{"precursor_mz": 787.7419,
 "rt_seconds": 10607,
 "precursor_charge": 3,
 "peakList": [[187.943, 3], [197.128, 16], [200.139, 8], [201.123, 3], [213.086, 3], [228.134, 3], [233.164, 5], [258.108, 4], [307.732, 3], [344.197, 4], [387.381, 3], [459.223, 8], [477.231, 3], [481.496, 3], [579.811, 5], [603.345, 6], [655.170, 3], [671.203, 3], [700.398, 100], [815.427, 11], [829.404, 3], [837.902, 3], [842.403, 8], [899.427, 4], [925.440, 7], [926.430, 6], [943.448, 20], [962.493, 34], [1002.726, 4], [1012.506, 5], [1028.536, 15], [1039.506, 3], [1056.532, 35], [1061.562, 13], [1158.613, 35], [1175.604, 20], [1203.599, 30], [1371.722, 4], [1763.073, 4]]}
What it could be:
* NLDDRVETLFPVFDPSLVER	0.99
Modified residues: none | Elemental formula: C106H165N27O34 | Theoretical neutral mass: 2360.2012 Da | Error: +1.1 ppm | Share of listed intensity explained: 86%
Identified fragments: [(197.128, "internal PV"), (200.139, "a2"), (201.123, "internal SL"), (213.086, "internal DP"), (228.134, "b2"), (344.197, "internal FPV"), (459.223, "internal PVFD"), (579.811, "y10++"), (603.345, "y5"), (700.398, "y6"), (815.427, "y7"), (842.403, "b7"), (925.440, "b8-H2O"), (943.448, "b8"), (962.493, "y8"), (1028.536, "a9"), (1039.506, "b9-NH3"), (1056.532, "b9"), (1061.562, "y9"), (1158.613, "y10"), (1175.604, "a10"), (1203.599, "b10")]

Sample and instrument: This one is from Chlorobaculum tepidum TLS. Sample details: material: whole cell lysate; time: 40 hours post incubation. The proteins were cleaved with trypsin. Fragmentation was done with HCD.